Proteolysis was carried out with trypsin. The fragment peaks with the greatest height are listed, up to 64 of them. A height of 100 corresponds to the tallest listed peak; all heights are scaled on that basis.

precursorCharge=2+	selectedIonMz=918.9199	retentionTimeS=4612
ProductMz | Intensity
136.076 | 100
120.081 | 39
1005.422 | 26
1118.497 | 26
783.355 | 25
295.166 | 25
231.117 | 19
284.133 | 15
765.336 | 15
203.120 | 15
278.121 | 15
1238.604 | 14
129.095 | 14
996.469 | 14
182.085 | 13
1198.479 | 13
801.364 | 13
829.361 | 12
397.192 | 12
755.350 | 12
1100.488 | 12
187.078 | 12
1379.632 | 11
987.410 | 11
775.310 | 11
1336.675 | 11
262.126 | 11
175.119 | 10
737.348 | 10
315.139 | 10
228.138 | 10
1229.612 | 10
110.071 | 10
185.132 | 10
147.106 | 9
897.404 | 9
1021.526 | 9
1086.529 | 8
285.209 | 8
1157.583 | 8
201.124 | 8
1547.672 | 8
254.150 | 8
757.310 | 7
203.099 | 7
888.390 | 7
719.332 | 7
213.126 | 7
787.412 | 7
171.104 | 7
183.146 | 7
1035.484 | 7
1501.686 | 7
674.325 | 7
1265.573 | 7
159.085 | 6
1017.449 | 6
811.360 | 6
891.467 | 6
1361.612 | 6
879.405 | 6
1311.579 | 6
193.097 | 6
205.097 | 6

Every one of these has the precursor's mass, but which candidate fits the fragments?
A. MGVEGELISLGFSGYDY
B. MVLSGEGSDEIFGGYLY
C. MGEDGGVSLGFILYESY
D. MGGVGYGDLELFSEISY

The peptide is MVLSGEGSDEIFGGYLY (B). Matching the b and y ions to the spectrum gives 2 for A, 9 for B, 1 for C and 1 for D.

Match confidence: 99%
Peak labels: [(136.076, "imm. Y"), (120.081, "imm. F"), (1005.422, "b10"), (1118.497, "b11"), (295.166, "y2"), (231.117, "b2"), (203.120, "a2"), (182.085, "y1"), (1100.488, "b11-H2O"), (1379.632, "b14"), (987.410, "b10-H2O"), (201.124, "internal LS"), (719.332, "y6"), (674.325, "b7"), (1265.573, "b12"), (1361.612, "b14-H2O"), (205.097, "internal FG")]